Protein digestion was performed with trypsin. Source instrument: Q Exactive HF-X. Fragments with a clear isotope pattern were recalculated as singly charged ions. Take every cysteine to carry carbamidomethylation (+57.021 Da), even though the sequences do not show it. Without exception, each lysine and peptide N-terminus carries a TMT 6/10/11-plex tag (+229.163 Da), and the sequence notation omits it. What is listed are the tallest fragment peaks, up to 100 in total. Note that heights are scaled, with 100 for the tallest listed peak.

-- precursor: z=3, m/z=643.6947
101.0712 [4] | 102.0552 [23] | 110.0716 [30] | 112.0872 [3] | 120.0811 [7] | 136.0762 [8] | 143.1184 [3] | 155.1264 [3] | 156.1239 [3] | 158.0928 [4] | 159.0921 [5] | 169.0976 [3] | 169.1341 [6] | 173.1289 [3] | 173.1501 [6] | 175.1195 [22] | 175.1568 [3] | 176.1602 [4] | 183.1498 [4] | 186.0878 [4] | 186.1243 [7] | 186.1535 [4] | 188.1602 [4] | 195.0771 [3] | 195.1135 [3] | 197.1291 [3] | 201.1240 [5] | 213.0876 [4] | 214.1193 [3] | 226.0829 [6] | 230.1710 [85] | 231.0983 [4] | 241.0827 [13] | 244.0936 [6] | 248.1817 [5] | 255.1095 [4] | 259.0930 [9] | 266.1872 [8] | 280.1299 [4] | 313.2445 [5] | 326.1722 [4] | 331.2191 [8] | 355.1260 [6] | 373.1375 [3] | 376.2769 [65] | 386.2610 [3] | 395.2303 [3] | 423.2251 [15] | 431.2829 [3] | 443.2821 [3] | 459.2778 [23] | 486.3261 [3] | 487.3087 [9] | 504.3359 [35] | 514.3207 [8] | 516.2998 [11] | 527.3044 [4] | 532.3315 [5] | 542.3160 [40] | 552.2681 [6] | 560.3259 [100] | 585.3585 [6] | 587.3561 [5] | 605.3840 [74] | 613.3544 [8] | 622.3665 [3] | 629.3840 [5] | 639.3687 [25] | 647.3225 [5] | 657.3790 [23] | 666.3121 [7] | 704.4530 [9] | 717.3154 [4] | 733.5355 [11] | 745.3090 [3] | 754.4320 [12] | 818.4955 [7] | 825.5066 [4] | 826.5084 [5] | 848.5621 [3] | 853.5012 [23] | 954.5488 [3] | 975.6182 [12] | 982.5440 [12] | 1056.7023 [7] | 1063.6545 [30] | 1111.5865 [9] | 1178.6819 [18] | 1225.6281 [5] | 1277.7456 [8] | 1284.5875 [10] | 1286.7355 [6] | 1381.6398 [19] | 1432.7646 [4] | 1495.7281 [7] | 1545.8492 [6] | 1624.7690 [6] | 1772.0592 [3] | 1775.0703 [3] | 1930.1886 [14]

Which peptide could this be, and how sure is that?
TQTPPVEENVTQK [0.99]

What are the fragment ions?
101.07 immonium Q | 102.06 immonium E | 169.13 int(PV-CO) | 173.13 int(VT-CO) | 186.12 int(NV-CO) | 195.11 int(PP) | 197.13 int(PV) | 201.12 int(VT) | 214.12 int(NV) | 226.08 int(EN-H2O) | 230.17 tag ion | 231.10 int(EE-CO) | 241.08 int(EE-H2O) | 244.09 int(EN) | 259.09 int(EE) | 326.17 int(PVE) | 331.22 b1 | 355.13 int(EEN-H2O) | 373.14 int(EEN) | 376.28 y1 | 395.23 int(TPPV) | 423.23 int(PPVE) | 431.28 a2 | 459.28 b2 | 486.33 y2-H2O | 487.31 y2-NH3 | 504.34 y2 | 532.33 a3 | 542.32 b3-H2O | 552.27 int(PPVEE) | 560.33 b3 | 605.38 y3 | 629.38 a4 | 639.37 b4-H2O | 657.38 b4 | 666.31 int(PPVEEN) | 704.45 y4 | 754.43 b5 | 818.50 y5 | 825.51 a6 | 853.50 b6 | 954.55 a7 | 982.54 b7 | 1111.59 b8 | 1225.63 b9